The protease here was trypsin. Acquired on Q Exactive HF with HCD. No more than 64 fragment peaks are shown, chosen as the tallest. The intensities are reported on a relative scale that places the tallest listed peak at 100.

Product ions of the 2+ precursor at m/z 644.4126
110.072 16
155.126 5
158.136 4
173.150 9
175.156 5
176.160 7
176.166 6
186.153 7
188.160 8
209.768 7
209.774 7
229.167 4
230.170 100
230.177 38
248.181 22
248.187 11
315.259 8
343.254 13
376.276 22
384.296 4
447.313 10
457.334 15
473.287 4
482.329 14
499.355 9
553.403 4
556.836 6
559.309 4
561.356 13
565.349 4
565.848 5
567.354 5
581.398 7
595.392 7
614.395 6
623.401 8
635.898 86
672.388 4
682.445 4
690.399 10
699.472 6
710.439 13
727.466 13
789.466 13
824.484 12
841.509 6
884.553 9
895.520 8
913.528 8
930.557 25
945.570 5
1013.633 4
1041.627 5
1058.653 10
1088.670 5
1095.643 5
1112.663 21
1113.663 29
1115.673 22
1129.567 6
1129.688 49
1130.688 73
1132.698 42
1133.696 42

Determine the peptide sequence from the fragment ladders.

Given a precursor m/z of 644.4126 and a charge of 2+, the neutral mass equals 1286.811 Da.

y ions: C-terminus first, starting mass water plus a proton (19.018):
y1 376.276: +357.258 = K(+229.16)
y2 447.313: +71.037 = A
y3 561.356: +114.043 = N
y4 690.399: +129.043 = E
y5 789.466: +99.067 = V
y6 945.570: +156.104 = R
Beyond the last y ion, up to the whole peptide (MH+): 342.25 = L/I with the terminal +229.16

b ladder from the N-terminus, baseline proton = 1.007:
b1 343.254: +342.247 = L/I with the terminal +229.16
b2 499.355: +156.101 = R
b4 727.466: +228.111 = a gap that could be D + L/I, or E + V, or M + P
b5 841.509: +114.043 = N
Beyond the last b ion, up to the whole peptide (MH+, less water): 428.30 = a gap that could be A + K(+229.16)

For the matched peptide, [TMT6plex]-LRVENAK[TMT6plex], the calculated mass is 1286.808 Da. The ladders do not distinguish L from I.

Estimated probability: 99%
Fragment ions: 230.170 (cleaved tag) | 315.259 (a1) | 343.254 (b1) | 376.276 (y1) | 447.313 (y2) | 473.287 (y6(2+)) | 482.329 (b2-NH3) | 499.355 (b2) | 561.356 (y3) | 581.398 (b3-NH3) | 635.898 (prec-NH3(2+)) | 672.388 (y4-H2O) | 690.399 (y4) | 699.472 (a4) | 710.439 (b4-NH3) | 727.466 (b4) | 789.466 (y5) | 824.484 (b5-NH3) | 841.509 (b5) | 895.520 (b6-NH3) | 945.570 (y6)